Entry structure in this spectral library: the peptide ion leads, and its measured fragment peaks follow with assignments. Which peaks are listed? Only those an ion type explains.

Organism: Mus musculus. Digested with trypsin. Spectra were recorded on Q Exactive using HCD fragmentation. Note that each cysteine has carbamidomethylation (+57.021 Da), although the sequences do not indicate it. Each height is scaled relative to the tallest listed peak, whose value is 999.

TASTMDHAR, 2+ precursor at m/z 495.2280
<peak mz="817.36" i="528"/>(y7) <peak mz="730.33" i="261"/>(y6) <peak mz="629.28" i="218"/>(y5) <peak mz="498.24" i="149"/>(y4) <peak mz="409.19" i="230"/>(y7++) <peak mz="383.22" i="260"/>(y3) <peak mz="260.12" i="132"/>(b3) <peak mz="246.16" i="115"/>(y2) <peak mz="242.11" i="79"/>(b3-H2O) <peak mz="175.12" i="664"/>(y1)
<peak mz="173.09" i="764"/>(b2) <peak mz="145.10" i="999"/>(a2) <peak mz="110.07" i="332"/>(Imm-H) <peak mz="88.04" i="121"/>(Imm-D) <peak mz="74.06" i="665"/>(a1)
Chance of being right: 0.99

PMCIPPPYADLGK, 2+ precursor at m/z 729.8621
<peak mz="1230.62" i="30"/>(y11) <peak mz="1070.59" i="46"/>(y10) <peak mz="957.50" i="999"/>(y9) <peak mz="939.50" i="42"/>(y9-H2O) <peak mz="860.45" i="238"/>(y8) <peak mz="763.40" i="104"/>(y7) <peak mz="641.29" i="100"/>(int. PPPYAD) <peak mz="599.27" i="28"/>(b5) <peak mz="571.27" i="29"/>(a5) <peak mz="544.24" i="31"/>(int. PPYAD)
<peak mz="526.27" i="33"/>(int. PPPYA) <peak mz="503.29" i="19"/>(y5) <peak mz="502.22" i="124"/>(b4) <peak mz="479.26" i="84"/>(y9++) <peak mz="474.22" i="92"/>(a4) <peak mz="447.19" i="23"/>(int. PYAD) <peak mz="430.73" i="20"/>(y8++) <peak mz="389.13" i="819"/>(b3) <peak mz="361.14" i="77"/>(a3) <peak mz="317.22" i="48"/>(y3)
<peak mz="292.08" i="53"/>(int. MC) <peak mz="274.12" i="42"/>(int. CI) <peak mz="246.13" i="148"/>(int. CI-CO) <peak mz="229.10" i="243"/>(b2) <peak mz="204.13" i="54"/>(y2) <peak mz="201.11" i="250"/>(a2) <peak mz="195.11" i="24"/>(int. PP) <peak mz="171.11" i="24"/>(int. LG) <peak mz="147.11" i="31"/>(y1) <peak mz="143.12" i="21"/>(int. LG-CO)
<peak mz="136.08" i="31"/>(Imm-Y) <peak mz="133.04" i="76"/>(Imm-C(cam)) <peak mz="129.10" i="60"/>(y1-H2O) <peak mz="104.05" i="23"/>(Imm-M)
Chance of being right: 0.99